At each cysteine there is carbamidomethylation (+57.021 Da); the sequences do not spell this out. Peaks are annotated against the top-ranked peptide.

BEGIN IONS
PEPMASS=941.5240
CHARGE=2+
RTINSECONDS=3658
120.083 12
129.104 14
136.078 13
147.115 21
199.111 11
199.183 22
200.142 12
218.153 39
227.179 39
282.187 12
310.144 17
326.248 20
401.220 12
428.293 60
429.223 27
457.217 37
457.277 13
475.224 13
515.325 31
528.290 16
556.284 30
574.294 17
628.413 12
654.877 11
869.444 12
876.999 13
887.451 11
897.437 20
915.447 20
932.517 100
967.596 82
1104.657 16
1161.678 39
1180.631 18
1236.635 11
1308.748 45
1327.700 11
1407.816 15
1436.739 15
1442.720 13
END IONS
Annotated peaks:
* 147.12 = y1+
* 218.15 = y2+
* 428.29 = y4+
* 515.33 = y5+
* 628.41 = y6+
* 967.60 = y9+
* 1104.66 = y10+
* 1161.68 = y11+
* 1308.75 = y12+
* 654.88 = y12++
* 1407.82 = y13+
* 877.00 = y16++
* 475.22 = b4+
* 574.29 = b5+
* 915.45 = b8+
* 129.10 = y1-H2O+
* 200.14 = y2-H2O+
* 310.14 = b3-H2O+
* 457.22 = b4-H2O+
* 556.28 = b5-H2O+
* 897.44 = b8-H2O+
* 1436.74 = b13-H2O+
* 199.11 = a2+
* 887.45 = a8+
* 932.52 = precursor-H2O++
* 282.19 = PLA internal
* 120.08 = imm(F)
Likeliest peptide: EPTFVFGHPLEISPLAK, 99%
Mods: none | Theoretical neutral mass: 1881.0036 Da | Mass error: +15.8 ppm | Backbone bonds with an ion: 11 of 16 | Species: Brochothrix thermosphacta | Measured neutral mass: 1881.033 Da | Stretches of unproven order: P2-F4, P9-E11, P14-L15

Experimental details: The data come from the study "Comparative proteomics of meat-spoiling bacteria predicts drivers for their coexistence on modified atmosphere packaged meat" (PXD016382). Recorded for this sample: material: bacterial cells; medium: meat simulation medium; time: exponential growth phase. Proteins were digested with trypsin. The mass spectrometer used was Q Exactive HF-X, with HCD as the fragmentation method.